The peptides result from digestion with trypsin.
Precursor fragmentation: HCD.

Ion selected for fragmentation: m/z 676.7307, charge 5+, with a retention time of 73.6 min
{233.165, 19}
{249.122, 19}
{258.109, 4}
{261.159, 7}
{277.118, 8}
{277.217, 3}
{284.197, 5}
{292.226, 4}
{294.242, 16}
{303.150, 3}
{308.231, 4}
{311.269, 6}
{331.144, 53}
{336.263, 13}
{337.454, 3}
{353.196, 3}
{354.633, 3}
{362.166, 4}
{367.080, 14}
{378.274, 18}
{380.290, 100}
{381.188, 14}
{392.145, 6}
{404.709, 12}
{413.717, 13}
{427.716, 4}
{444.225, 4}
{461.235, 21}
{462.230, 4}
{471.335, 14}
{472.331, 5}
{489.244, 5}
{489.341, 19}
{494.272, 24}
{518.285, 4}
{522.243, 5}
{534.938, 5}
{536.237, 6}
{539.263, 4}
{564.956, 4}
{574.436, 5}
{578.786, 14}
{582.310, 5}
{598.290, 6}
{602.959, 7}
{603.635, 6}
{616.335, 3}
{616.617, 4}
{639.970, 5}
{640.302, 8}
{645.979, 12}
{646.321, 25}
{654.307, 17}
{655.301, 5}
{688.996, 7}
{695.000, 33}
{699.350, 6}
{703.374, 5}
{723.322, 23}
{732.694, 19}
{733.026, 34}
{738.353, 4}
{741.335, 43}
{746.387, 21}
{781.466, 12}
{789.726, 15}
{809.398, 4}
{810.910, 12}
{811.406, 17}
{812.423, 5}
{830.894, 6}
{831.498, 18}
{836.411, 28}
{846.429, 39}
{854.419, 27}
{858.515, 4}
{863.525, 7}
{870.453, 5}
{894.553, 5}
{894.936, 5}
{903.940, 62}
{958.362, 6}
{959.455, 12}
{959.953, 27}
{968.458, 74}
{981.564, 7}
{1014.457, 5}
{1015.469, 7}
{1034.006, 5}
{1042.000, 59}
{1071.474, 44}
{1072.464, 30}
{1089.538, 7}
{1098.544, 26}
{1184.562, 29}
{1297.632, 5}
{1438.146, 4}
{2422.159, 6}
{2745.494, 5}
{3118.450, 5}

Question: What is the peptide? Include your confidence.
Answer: TAAHIC(cam)SIC(cam)GLLFEDAESLERHGLTHGAGEK, high

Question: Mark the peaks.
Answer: 233.165 [int(LF-28)], 249.122 [int(FE-28)], 258.109 [int(AGE)], 261.159 [int(LF)], 277.118 [int(FE)], 284.197 [int(GLL)], 331.144 [int(IC(cam)G)], 353.196 [a4], 362.166 [b7-18^2], 381.188 [b4], 392.145 [int(FED)], 427.716 [b8^2], 444.225 [int(IC(cam)GL)], 461.235 [y5], 494.272 [b5], 536.237 [b10^2], 598.290 [y6], 602.959 [y17^3], 645.979 [y18^3], 646.321 [y12^2], 654.307 [b6], 695.000 [y19^3], 699.350 [y7], 723.322 [b7-18], 732.694 [y20^3], 733.026 [y20^3 13C], 741.335 [b7], 746.387 [y14^2], 810.910 [y15^2], 811.406 [y15^2 13C], 812.423 [y8], 836.411 [b8-18], 846.429 [y16^2], 854.419 [b8], 894.936 [y17-18^2], 903.940 [y17^2], 959.455 [y18-18^2], 959.953 [y18-17^2], 968.458 [y18^2], 1014.457 [b9], 1015.469 [b9 13C], 1042.000 [y19^2], 1071.474 [b10], 1089.538 [y20-18^2], 1098.544 [y20^2], 1184.562 [b11], 1297.632 [b12], 3118.450 [y28-18]

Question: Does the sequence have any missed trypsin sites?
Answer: The peptide has 1, after R21.

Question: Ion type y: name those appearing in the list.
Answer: y5, y6, y7, y8, y12, y14, y15, y16, y17, y18, y19 and y20.

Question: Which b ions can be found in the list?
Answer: b4, b5, b6, b7, b8, b9, b10, b11 and b12.